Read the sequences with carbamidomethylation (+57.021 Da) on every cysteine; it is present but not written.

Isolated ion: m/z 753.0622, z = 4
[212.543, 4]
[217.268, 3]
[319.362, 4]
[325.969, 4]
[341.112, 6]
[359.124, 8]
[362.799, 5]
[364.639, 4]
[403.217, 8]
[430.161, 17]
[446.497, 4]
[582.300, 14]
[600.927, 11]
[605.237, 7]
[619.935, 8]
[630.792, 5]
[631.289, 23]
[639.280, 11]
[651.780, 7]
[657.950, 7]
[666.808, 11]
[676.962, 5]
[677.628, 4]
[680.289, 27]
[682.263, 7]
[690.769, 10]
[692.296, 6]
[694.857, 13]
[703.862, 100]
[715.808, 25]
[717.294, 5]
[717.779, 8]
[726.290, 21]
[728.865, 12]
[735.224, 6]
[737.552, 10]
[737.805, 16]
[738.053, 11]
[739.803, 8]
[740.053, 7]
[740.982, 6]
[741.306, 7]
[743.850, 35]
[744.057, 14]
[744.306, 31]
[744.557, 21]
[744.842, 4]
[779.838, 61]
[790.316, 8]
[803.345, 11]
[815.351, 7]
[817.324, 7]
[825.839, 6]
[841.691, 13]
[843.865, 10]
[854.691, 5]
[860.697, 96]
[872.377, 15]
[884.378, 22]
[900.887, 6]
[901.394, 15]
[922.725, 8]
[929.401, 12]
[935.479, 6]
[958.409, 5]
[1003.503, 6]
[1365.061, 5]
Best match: [Formyl]-TDNAGDQHGGGGGGGGGAGAAGGGGGGENYDDPHK
Confidence: 30%
Competing matches: something unlisted, 70%
Peak identities:
| m/z | ion |
|---|---|
| 860.70 | y_31+++ |
| 779.84 | y_17++ |
| 680.29 | y_14++ |
| 715.81 | y_15++ |
| 884.38 | y_32+++ |
| 726.29 | b_18++ |
| 430.16 | b_4 |
| 872.38 | y_20++ |
| 841.69 | y_30+++ |
| 929.40 | y_22++ |
| 600.93 | y_21+++ |
| 803.35 | y_29+++ |
| 690.77 | b_17++ |
| 843.87 | y_19++ |
| 619.94 | y_22+++ |
| 359.12 | b_3 |
| 717.78 | b_18-NH3++ |
| 790.32 | b_20++ |
| 651.78 | y_13++ |
| 682.26 | b_17-NH3++ |
| 815.35 | y_18++ |
| 817.32 | b_21-NH3++ |
| 605.24 | b_14++ |
| 657.95 | y_24+++ |
| 825.84 | b_21++ |
| 341.11 | b_3-H2O |
| 900.89 | y_21++ |
| 676.96 | y_25+++ |

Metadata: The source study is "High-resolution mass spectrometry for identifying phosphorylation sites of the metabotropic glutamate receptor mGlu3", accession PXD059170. organism=Homo sapiens. Conditions of this sample: strain: HEK293F; material: purified mGlu3-beta-arrestin1-scFv30 protein complex; genotype: co-expression of FLAG-mGlu3, beta-arrestin1-scFv30 and GRK2; medium: SMM293-TII expression medium; time: 48 h post-transfection; extract: Fe-NTA phosphopeptide enrichment of tryptic digest. Proteolysis: trypsin. Instrument used: Orbitrap Fusion. Fragmentation used: CID.